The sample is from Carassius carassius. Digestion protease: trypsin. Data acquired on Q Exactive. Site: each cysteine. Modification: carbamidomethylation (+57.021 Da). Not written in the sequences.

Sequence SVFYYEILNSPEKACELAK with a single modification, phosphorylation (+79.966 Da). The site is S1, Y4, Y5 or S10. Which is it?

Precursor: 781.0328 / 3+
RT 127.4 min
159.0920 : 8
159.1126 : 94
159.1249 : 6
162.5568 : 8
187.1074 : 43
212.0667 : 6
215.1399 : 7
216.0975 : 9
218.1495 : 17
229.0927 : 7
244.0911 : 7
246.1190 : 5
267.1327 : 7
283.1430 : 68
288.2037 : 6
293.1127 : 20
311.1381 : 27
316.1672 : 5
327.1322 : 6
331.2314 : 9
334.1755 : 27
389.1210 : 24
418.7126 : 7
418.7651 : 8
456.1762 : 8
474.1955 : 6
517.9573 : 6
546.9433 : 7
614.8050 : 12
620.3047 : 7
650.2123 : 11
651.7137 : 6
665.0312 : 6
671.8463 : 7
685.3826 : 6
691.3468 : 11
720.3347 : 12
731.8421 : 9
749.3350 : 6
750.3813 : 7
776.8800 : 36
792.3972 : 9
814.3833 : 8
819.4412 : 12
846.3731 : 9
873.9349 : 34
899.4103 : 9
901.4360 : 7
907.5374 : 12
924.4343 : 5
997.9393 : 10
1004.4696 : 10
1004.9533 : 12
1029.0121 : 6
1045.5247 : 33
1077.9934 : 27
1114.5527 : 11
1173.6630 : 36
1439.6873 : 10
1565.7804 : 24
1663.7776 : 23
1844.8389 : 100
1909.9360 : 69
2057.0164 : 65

For y(12)++ at 720.3347, y(13)++ at 776.8800 and y(12) at 1439.6873, S10 gives a match and placement on Y5 gives none. Evidence: y(12)++ at 720.3347, y(13)++ at 776.8800 and y(15) at 1844.8389. Fits S10. Does not fit Y4. A modification at S10 accounts for b(2) at 187.1074, b(3) at 334.1755 and y(15) at 1844.8389, whereas one at S1 does not. It is on S10, making the peptide SVFYYEILNS(+79.97)PEKACELAK.

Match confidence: near certain, 99%
Fragment assignments:
mz,ion
159.1126,a(2)
187.1074,b(2)
218.1495,y(2)
283.1430,int. FY-CO
293.1127,int. YE
311.1381,int. FY
316.1672,b(3)-H2O
327.1322,int. YY
331.2314,y(3)
334.1755,b(3)
456.1762,int. YYE
614.8050,y(11)-H3PO4++
620.3047,y(5)
691.3468,y(6)
720.3347,y(12)++
776.8800,y(13)++
792.3972,y(14)-H3PO4++
819.4412,y(7)
873.9349,y(15)-H3PO4++
1004.4696,y(16)++
1029.0121,y(17)-H3PO4++
1045.5247,y(9)
1077.9934,y(17)++
1114.5527,y(10)-H3PO4
1439.6873,y(12)
1663.7776,y(14)-H2O
1844.8389,y(15)
1909.9360,y(16)-H3PO4
2057.0164,y(17)-H3PO4